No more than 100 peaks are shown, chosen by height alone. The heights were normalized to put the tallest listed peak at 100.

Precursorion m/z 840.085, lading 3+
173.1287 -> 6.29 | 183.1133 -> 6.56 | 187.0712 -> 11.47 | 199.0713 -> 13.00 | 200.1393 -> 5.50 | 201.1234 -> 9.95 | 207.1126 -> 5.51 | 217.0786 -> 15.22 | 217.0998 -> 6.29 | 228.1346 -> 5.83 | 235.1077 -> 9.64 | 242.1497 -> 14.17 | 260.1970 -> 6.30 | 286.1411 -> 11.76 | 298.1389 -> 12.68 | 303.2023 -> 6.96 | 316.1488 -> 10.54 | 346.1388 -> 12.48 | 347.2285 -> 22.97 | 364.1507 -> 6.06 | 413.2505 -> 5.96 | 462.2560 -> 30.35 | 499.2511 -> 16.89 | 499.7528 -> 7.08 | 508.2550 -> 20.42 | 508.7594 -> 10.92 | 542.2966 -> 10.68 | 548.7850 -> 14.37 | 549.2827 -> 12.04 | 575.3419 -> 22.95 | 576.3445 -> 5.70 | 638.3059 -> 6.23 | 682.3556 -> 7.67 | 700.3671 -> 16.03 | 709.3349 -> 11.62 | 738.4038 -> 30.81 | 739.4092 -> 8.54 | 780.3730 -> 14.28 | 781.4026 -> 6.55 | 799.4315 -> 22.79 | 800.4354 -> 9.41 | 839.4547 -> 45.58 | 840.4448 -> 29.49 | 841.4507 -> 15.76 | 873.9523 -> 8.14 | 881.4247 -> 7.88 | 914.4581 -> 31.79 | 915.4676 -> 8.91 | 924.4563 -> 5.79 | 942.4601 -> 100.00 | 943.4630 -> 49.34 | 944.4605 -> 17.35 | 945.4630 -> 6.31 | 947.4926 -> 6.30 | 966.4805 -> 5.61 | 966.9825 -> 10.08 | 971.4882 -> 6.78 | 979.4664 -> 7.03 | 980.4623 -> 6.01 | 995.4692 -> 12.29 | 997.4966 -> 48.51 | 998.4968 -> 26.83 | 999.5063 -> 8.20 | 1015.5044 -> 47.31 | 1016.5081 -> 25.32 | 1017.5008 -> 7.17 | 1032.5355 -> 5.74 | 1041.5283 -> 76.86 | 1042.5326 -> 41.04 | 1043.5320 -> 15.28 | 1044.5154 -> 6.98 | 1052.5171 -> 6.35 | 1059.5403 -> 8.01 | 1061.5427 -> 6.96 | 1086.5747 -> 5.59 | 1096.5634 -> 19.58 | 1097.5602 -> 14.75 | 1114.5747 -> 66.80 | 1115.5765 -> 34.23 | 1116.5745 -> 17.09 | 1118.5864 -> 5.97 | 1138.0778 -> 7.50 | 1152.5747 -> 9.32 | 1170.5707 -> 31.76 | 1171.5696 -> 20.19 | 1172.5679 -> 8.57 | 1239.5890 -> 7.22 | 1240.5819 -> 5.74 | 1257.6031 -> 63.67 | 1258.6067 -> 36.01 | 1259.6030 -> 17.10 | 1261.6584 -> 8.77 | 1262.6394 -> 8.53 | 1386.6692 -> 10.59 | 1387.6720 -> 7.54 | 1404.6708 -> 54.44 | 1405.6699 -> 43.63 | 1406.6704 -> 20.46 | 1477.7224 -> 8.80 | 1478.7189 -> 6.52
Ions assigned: int TV-CO 173.1287 | int TV-H2O 183.1133 | int EG 187.0712 | int TV 201.1234 | int FS-CO 207.1126 | int FS 235.1077 | y2 260.1970 | int TVD-H2O 298.1389 | int TVD 316.1488 | int FSE-H2O 346.1388 | y3 347.2285 | int FSE 364.1507 | b4 413.2505 | y4 462.2560 | b10-H2O++ 499.2511 | b10-H2O++ isotope 499.7528 | b10++ 508.2550 | b10++ isotope 508.7594 | b5 542.2966 | b11-H2O++ 548.7850 | b11-H2O++ isotope 549.2827 | y5 575.3419 | y5 isotope 576.3445 | b7-H2O 682.3556 | b7 700.3671 | y6 738.4038 | y6 isotope 739.4092 | b8 799.4315 | b8 isotope 800.4354 | b9 914.4581 | b9 isotope 915.4676 | y8-H2O 924.4563 | y8 942.4601 | y8 isotope 943.4630 | y8 2nd isotope 944.4605 | y8 3rd isotope 945.4630 | b10-H2O 997.4966 | b10-H2O isotope 998.4968 | b10-H2O 2nd isotope 999.5063 | b10 1015.5044 | b10 isotope 1016.5081 | y9 1041.5283 | y9 isotope 1042.5326 | y9 2nd isotope 1043.5320 | a11 1086.5747 | b11-H2O 1096.5634 | b11-H2O isotope 1097.5602 | b11 1114.5747 | b11 isotope 1115.5765 | b11 2nd isotope 1116.5745 | y10 1170.5707 | y10 isotope 1171.5696 | y10 2nd isotope 1172.5679 | y11-H2O 1239.5890 | y11-H2O isotope 1240.5819 | y11 1257.6031 | y11 isotope 1258.6067 | y11 2nd isotope 1259.6030 | y12-H2O 1386.6692 | y12-H2O isotope 1387.6720 | y12 1404.6708 | y12 isotope 1405.6699 | y12 2nd isotope 1406.6704 | b14 1477.7224 | b14 isotope 1478.7189
Proposed sequence: KVNAEGTVDTVFSEVCTYLDSLK
Conf.: high, 99%
Lower-ranked matches: none close
Mods: none; Calculated monoisotopic mass: 2517.2309 Da; Cleavages seen: 16 of 22; Source protein: Adenylate kinase isoenzyme 1 (Ak1, Q9R0Y5); Residues: 172-194; Order taken from the database: K1-A4, G6-T7, C16-T17, L22-K23

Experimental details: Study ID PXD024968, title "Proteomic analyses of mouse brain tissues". Taxonomy: Mus musculus. Protein cleavage by trypsin. Precursors were fragmented using HCD; instrument: Q Exactive HF.